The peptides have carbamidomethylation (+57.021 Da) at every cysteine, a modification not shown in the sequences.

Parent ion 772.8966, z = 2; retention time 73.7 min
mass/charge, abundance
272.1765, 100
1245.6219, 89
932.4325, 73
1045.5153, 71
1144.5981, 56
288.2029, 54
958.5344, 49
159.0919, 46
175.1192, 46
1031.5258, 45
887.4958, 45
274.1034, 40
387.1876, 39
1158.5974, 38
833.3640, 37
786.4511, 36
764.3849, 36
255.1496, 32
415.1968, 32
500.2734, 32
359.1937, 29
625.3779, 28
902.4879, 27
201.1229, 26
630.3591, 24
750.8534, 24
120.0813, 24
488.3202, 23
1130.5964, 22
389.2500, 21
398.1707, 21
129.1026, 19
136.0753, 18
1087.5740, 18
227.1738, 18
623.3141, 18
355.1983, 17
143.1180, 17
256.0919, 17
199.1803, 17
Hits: {"WIDVENYHVTLR": 0.99}
Molecular formula: C71H105N19O20
Monoisotopic mass: 1543.7783 Da
Precursor error: +0.2 ppm
Bonds covered: 9 of 11
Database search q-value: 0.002
Precursor neutral mass: 1543.779 Da
Residues whose order the peaks leave open: W1-I2, N6-Y7
Peaks accounted for: 136.0753 is Y immonium; 159.0919 is W immonium; 175.1192 is y1; 201.1229 is internal-VT; 272.1765 is a2; 288.2029 is y2; 389.2500 is y3; 415.1968 is b3; 488.3202 is y4; 623.3141 is y10²⁺; 625.3779 is y5; 764.3849 is p-NH3²⁺; 902.4879 is y7; 1031.5258 is y8; 1130.5964 is y9; 1245.6219 is y10
Another precursor seems to contribute: ASDILIVDDEADIR, 2+, precursor 772.89. Ions: 274.1034 is b3; 387.1876 is b4; 500.2734 is b5; 833.3640 is y7; 932.4325 is y8; 1045.5153 is y9; 1158.5974 is y10

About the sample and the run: Source species: Methylocystis hydrogenophila. Conditions of this sample: strain: SC2; material: cells. For digestion, trypsin was used. Recorded on Q Exactive.